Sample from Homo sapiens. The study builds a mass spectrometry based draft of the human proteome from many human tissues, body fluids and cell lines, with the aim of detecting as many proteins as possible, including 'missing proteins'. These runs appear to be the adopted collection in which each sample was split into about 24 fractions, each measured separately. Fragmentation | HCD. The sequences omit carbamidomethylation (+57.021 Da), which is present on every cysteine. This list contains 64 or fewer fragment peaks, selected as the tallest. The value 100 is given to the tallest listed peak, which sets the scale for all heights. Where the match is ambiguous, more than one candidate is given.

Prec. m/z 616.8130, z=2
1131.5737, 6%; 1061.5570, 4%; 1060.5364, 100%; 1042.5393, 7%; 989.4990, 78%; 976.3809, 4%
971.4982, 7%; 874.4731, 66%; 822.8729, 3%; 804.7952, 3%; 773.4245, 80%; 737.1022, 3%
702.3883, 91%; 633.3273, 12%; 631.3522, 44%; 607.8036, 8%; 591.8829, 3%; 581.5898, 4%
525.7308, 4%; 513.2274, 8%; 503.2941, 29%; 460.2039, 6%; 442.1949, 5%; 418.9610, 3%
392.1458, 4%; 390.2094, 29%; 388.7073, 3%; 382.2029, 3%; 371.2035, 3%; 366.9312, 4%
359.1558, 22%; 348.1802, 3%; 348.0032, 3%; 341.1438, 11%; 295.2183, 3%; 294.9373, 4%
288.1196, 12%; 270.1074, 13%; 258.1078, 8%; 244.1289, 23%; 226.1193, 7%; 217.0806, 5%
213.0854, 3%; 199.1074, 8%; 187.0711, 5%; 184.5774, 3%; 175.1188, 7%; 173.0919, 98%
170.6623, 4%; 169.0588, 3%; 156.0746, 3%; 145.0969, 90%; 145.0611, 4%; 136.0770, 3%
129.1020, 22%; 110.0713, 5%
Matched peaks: 175.1188 y1, 390.2094 y3, 503.2941 y4, 631.3522 y5, 702.3883 y6, 773.4245 y7, 874.4731 y8, 989.4990 y9, 1060.5364 y10, 1131.5737 y11, 173.0919 b2, 244.1289 b3, 359.1558 b4, 460.2039 b5, 971.4982 y9-18, 226.1193 b3-18, 341.1438 b4-18, 442.1949 b5-18, 513.2274 b6-18, 145.0969 a2, 607.8036 precursor-18^2, 187.0711 int AD, 217.0806 int DT, 258.1078 int AAD, 270.1074 int ADT-18, 288.1196 int ADT
Shortlist:
1. TAADTAAQISQR	0.99
Chemical formula: C49H85N17O20; Calculated mass: 1231.6157 Da; Share of listed intensity explained: 86%; Stretches of unproven order: S10-Q11